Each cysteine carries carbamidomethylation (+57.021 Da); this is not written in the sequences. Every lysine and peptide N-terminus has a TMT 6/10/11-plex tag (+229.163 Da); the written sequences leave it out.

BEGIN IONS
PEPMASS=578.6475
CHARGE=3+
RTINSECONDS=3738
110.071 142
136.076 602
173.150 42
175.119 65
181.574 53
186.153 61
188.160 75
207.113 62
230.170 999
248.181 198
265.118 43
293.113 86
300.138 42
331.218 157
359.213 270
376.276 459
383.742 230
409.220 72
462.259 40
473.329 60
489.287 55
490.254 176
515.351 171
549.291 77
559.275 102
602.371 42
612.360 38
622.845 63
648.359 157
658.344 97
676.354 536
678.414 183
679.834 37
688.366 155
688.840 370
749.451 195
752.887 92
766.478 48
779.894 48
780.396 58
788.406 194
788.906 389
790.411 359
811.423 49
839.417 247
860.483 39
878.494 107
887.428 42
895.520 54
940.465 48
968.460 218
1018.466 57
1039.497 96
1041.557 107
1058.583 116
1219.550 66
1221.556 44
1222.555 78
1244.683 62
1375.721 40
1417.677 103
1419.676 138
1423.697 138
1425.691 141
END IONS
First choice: EMSVYEAYRK 99%
Mods: only the fixed ones
Monoisotopic mass: 1732.9224 Da
Matched intensity: 64%
Backbone bonds with an ion: 7 of 9
Protein: Plectin (Plec, Q9QXS1)
Location: 4295-4304
Observed mass: 1732.921 Da
Order not shown by the fragments: S3-V4, Y8-R9
Interpreted peaks: y1+ at 376.276 | y4+ at 766.478 | y4++ at 383.742 | y5+ at 895.520 | y6+ at 1058.583 | y8+ at 1244.683 | y8++ at 622.845 | y9+ at 1375.721 | y9++ at 688.366 | b1+ at 359.213 | b2+ at 490.254 | b4+ at 676.354 | b5+ at 839.417 | b6+ at 968.460 | b7+ at 1039.497 | b9++ at 679.834 | y2-NH3+ at 515.351 | y3-NH3+ at 678.414 | y4-NH3+ at 749.451 | y5-NH3+ at 878.494 | y6-NH3+ at 1041.557 | b3-H2O+ at 559.275 | b4-H2O+ at 658.344 | a1+ at 331.218 | a2+ at 462.259 | a3+ at 549.291 | a4+ at 648.359 | a5+ at 811.423 | a6+ at 940.465 | int YE-CO at 265.118 | int YE at 293.113 | imm Y at 136.076 | tag ion at 230.170

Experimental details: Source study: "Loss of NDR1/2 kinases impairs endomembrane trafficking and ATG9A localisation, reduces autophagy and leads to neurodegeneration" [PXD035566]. The sample under study is from Mus musculus. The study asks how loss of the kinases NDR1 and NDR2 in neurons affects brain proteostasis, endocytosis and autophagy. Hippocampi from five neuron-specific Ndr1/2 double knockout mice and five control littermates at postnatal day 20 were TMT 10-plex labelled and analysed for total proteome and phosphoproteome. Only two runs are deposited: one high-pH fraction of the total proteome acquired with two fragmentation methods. Sample details: strain: C57BL/6J background; material: hippocampus; time: postnatal day 20; extract: total proteome (phospho-enrichment flow-through), high-pH reversed-phase fraction; tmt mix: 5 control and 5 Ndr1/2 double knockout hippocampi; fraction: high-pH fraction 4. Proteins were cut into peptides with trypsin. Instrument: Orbitrap Eclipse, HCD.